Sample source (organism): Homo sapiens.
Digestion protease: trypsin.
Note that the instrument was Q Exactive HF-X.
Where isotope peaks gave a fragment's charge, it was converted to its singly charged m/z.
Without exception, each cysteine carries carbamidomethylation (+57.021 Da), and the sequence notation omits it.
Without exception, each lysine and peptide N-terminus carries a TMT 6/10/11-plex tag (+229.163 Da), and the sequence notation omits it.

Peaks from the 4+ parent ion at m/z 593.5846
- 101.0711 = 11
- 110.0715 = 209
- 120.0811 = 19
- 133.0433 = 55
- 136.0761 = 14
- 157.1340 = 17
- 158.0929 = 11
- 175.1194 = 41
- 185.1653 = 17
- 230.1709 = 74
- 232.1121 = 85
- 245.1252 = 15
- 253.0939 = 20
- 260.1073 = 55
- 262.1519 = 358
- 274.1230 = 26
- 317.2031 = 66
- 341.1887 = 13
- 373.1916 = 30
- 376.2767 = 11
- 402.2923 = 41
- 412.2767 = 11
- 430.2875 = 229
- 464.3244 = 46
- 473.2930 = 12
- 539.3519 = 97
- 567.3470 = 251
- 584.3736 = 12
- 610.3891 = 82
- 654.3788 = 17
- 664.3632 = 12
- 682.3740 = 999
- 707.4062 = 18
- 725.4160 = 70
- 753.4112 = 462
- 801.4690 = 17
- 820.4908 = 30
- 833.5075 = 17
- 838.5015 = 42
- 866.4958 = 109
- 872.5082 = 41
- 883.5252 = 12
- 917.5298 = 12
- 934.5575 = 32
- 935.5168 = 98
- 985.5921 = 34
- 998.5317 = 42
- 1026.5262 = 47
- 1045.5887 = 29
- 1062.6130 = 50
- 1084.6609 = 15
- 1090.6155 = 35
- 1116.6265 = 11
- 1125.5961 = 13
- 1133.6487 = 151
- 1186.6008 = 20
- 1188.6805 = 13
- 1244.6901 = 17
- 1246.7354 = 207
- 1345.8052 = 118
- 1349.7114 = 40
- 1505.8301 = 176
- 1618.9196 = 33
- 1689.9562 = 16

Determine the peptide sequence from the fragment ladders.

The precursor at m/z 593.5846 with charge 4+ has a neutral mass of 2370.309 Da.

The y ladder begins at 19.018 (water plus a proton) and is read from the C-terminus:
y1 175.1194: +156.1016 = R
y2 262.1519: +87.0325 = S
y ion 833.5075: +571.3556 = a gap of unknown composition
y ion 934.5575: +101.0500 = T
y ion 1062.6130: +128.0555 = Q
y ion 1133.6487: +71.0357 = A
y ion 1246.7354: +113.0867 = L/I
y ion 1345.8052: +99.0698 = V
y ion 1505.8301: +160.0249 = C(+57.02)
y ion 1618.9196: +113.0895 = L/I
y ion 1689.9562: +71.0366 = A
Last y ion to whole peptide (MH+): 681.36 = a gap of unknown composition

Start at 1.007 (a proton) and follow the b series from the N-terminus:
b1 317.2031: +316.1958 = S with the terminal +229.16
b2 430.2875: +113.0844 = L/I
b3 567.3470: +137.0595 = H
b4 682.3740: +115.0270 = D
b5 753.4112: +71.0372 = A
b6 866.4958: +113.0846 = L/I
b7 1026.5262: +160.0304 = C(+57.02)
b8 1125.5961: +99.0699 = V

Result: SLHDALCVLAQT[gap 571.3556]SR, incomplete where a mass is shown. Any L could be I.

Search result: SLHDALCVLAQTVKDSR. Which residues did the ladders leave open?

VK[TMT6plex]D accounts for the 571.3556 gap (calc. 571.353).
The peptide's calculated mass is 2370.310 Da.

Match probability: 0.99
Annotation:
ion	m/z
Q immonium	101.07
H immonium	110.07
C(cam) immonium	133.04
y1-NH3	158.09
y1	175.12
tag ion	230.17
internal CV-CO	232.11
y2-NH3	245.13
internal HD	253.09
internal CV	260.11
y2	262.15
internal LC	274.12
b1	317.20
internal LCV	373.19
a2	402.29
b2-H2O	412.28
b2	430.29
internal KD	473.29
a3	539.35
b3	567.35
a4	654.38
b4-H2O	664.36
b4	682.37
a5	725.42
b5	753.41
y5	833.51
a6	838.50
b6	866.50
y6-NH3	917.53
y6	934.56
a7	998.53
b7	1026.53
y7-NH3	1045.59
y7	1062.61
y8-NH3	1116.63
b8	1125.60
y8	1133.65
y9	1246.74
y10	1345.81
y11	1505.83
y12	1618.92
y13	1689.96